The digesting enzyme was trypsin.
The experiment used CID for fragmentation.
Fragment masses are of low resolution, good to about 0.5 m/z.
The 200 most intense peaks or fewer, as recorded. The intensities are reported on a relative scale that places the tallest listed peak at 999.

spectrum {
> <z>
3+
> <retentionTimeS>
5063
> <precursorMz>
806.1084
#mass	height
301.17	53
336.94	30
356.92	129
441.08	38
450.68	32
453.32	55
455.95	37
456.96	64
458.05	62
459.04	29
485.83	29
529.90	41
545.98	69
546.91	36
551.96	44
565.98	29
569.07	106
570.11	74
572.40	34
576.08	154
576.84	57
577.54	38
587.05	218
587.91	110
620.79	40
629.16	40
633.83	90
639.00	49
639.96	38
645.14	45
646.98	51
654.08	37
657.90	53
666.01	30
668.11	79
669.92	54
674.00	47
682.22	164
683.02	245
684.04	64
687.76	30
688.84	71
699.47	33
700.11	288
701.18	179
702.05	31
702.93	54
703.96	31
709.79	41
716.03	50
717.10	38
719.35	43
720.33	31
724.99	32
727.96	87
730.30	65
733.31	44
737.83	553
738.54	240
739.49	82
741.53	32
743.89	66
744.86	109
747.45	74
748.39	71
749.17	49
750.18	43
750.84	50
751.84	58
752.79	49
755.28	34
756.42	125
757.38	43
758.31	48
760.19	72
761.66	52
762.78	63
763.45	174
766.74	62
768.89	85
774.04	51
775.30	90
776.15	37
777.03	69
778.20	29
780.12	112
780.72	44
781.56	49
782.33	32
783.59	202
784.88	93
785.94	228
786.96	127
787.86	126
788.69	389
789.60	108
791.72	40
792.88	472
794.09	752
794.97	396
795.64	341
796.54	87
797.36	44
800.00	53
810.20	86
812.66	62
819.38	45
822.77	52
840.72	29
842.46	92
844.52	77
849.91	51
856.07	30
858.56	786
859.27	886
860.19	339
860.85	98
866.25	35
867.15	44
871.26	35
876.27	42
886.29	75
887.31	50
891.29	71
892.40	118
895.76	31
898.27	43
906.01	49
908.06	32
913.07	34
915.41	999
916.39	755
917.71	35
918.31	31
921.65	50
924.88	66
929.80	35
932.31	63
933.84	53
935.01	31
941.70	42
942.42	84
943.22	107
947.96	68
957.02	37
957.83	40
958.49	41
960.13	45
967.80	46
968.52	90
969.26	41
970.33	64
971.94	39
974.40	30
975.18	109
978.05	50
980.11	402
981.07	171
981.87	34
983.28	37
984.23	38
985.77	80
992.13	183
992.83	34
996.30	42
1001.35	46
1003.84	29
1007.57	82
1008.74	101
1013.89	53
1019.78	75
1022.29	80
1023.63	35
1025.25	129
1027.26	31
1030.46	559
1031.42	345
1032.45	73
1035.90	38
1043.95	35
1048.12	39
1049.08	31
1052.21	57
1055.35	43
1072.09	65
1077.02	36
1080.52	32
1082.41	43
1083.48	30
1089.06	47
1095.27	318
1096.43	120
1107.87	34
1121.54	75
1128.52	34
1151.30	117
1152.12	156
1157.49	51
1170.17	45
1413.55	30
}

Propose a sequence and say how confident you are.
LNETEIIEPLIPSVLSNLEHR 0.99

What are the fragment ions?
633.83 is b11++, 682.22 is b12++ or b6-H2O, 737.83 is y13++, 775.30 is b14++, 859.27 is y15++, 915.41 is y16++, 942.42 is b8, 980.11 is y17++, 1030.46 is y18++, 1095.27 is y19++, 1152.12 is y20++

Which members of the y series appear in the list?
y13, y15, y16, y17, y18, y19 and y20.